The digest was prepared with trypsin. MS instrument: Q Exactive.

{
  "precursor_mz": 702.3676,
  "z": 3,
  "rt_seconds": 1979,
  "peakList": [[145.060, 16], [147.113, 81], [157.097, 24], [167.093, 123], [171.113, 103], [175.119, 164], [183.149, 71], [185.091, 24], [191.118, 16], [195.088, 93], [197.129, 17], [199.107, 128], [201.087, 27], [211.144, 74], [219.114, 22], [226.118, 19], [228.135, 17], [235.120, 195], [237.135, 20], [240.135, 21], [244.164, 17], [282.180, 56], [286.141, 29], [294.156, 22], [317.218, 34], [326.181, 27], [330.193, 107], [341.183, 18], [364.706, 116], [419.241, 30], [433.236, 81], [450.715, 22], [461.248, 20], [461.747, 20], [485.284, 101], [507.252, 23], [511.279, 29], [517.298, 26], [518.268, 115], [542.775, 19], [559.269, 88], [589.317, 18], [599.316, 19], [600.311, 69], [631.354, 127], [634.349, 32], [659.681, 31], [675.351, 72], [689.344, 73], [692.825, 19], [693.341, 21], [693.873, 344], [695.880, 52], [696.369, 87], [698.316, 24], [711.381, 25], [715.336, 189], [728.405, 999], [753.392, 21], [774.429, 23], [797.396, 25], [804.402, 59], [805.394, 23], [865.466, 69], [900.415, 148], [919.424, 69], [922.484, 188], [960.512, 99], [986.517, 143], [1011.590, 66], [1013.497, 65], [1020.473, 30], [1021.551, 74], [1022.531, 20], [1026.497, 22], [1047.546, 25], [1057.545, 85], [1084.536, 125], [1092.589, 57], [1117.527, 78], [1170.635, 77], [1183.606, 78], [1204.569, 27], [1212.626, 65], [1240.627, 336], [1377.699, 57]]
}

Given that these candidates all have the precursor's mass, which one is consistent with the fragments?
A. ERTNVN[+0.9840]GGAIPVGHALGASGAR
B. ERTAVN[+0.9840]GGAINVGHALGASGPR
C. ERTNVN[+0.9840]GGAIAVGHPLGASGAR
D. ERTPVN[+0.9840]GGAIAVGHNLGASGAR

(C)
The matched b and y ions number 13 for A, 15 for B, 27 for C and 4 for D.

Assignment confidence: 0.98
Peak labels: 175.119 = y1, 461.248 = y5, 518.268 = y6, 631.354 = y7, 728.405 = y8, 364.706 = y8^2+, 865.466 = y9, 433.236 = y9^2+, 922.484 = y10, 461.747 = y10^2+, 1021.551 = y11, 511.279 = y11^2+, 1092.589 = y12, 695.880 = y16^2+, 753.392 = y17^2+, 600.311 = b5, 715.336 = b6, 900.415 = b9, 450.715 = b9^2+, 1013.497 = b10, 507.252 = b10^2+, 1084.536 = b11, 542.775 = b11^2+, 1183.606 = b12, 1240.627 = b13, 1377.699 = b14, 689.344 = b14^2+, 711.381 = y8-17, 698.316 = b6-17, 1212.626 = a13, 696.369 = precursor-18^3+, 145.060 = int SG, 157.097 = int VG, 167.093 = int GH-28, 171.113 = int AV, 183.149 = int PL-28, 195.088 = int GH, 211.144 = int PL, 228.135 = int AVG, 235.120 = int HP, 294.156 = int VGH